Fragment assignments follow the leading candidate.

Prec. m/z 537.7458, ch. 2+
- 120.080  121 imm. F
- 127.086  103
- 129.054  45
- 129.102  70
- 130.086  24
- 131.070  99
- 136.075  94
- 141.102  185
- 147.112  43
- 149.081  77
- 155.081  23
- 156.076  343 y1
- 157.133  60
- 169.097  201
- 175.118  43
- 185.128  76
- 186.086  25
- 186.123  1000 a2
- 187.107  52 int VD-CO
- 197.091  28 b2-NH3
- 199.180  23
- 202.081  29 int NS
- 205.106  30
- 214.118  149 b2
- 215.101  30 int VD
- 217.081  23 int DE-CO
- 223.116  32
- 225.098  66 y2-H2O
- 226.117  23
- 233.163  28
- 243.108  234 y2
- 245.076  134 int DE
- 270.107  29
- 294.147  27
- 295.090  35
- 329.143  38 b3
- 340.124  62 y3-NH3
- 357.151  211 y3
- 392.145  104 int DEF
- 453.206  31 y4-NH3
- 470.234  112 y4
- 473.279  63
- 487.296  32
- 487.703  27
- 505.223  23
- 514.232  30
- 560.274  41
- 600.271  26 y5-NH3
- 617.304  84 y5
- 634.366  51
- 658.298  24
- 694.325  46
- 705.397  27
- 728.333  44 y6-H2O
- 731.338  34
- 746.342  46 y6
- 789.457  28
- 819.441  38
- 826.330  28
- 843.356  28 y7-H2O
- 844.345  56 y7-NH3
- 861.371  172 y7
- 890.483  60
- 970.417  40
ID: NVDEFLNSH
Reliability: very strong, 99%
Lower-ranked matches: none close
Elemental formula: C46H67N13O17 | Error: -0.7 ppm | Intensity explained: 62% | Cleavages seen: 7 of 8 | Protein match: Uncharacterized protein (AXG93_3818s1270, A0A176VGT0) | Location: 107-115 | Protein's organism: Marchantia polymorpha | Specificity: one end was not made by the enzyme

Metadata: The sample material stems from Marchantia polymorpha. The enzyme used for digestion was trypsin. Tandem mass spectra were obtained on Orbitrap Exploris 480 by means of HCD fragmentation.